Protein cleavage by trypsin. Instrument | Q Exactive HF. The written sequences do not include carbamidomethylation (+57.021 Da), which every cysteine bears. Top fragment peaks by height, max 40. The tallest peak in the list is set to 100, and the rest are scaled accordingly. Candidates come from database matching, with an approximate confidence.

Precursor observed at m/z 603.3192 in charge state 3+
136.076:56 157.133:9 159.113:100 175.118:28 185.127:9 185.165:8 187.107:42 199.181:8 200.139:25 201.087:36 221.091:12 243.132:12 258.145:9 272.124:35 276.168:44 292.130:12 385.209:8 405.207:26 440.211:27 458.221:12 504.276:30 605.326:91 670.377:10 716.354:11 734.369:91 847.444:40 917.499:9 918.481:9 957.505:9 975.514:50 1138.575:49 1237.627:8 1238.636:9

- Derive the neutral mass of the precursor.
  Result 1806.936 Da; calc: (m/z − 1.00728) × 3.

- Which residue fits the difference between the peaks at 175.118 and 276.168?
  That is a gap of 101.050, so it matches threonine (T) (residue mass 101.048).

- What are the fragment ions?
    175.12 y1
  276.17 y2
  405.21 y3
  504.28 y4
  605.33 y5
  734.37 y6
  847.44 y7
  918.48 y8
  975.51 y9
  1138.58 y10
  1237.63 y11
  187.11 b2
  258.15 b3
  458.22 b5
  670.38 b7
  716.35 y6-H2O
  957.51 y9-H2O
  440.21 b5-H2O
  159.11 a2
  157.13 int. AI-CO
  185.13 int. AI
  201.09 int. AE
  221.09 int. YG
  243.13 int. LE
  272.12 int. AEA
  292.13 int. YGA
  385.21 int. AEAI
  136.08 immonium Y
  1238.64 y11+i

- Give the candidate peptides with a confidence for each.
  SVAEAIVYGALETVETR, 0.99

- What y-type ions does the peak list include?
  y1, y2, y3, y4, y5, y6, y7, y8, y9, y10 and y11.

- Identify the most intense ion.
  For m/z 159.113, the assignment is a2: the first 2 residues (SV), charge 1+, minus CO.

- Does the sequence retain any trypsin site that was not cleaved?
  No, none.

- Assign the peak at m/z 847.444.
  mz=847.444; ion=y7; description=the last 7 residues (LETVETR), charge 1+